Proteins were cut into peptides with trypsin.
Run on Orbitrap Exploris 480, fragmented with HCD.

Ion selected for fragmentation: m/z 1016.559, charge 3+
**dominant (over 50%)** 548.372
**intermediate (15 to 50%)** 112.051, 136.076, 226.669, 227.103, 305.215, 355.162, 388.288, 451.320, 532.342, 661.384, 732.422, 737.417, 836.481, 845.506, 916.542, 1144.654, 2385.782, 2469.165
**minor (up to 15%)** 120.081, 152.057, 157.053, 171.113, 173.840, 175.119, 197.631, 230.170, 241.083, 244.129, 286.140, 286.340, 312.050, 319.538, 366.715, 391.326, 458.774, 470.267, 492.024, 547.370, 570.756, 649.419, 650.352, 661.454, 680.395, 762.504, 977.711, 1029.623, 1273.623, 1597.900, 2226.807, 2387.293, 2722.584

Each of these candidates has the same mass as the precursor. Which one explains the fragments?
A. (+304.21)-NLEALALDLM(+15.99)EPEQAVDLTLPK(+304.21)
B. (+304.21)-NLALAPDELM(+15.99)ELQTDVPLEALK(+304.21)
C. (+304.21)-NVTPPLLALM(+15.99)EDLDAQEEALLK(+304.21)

It is A, (+304.21)-NLEALALDLM(+15.99)EPEQAVDLTLPK(+304.21). Per candidate, the matched b and y ions number 12 for A, 2 for B and 1 for C.

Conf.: 0.99
Fragment annotation:
286.140 → int AVD
305.215 → whole tag
355.162 → int PEQ
451.320 → y1
532.342 → b2
548.372 → y2
661.384 → b3
661.454 → y3
732.422 → b4
762.504 → y4
845.506 → b5
916.542 → b6
1029.623 → b7
1144.654 → b8
2387.293 → y19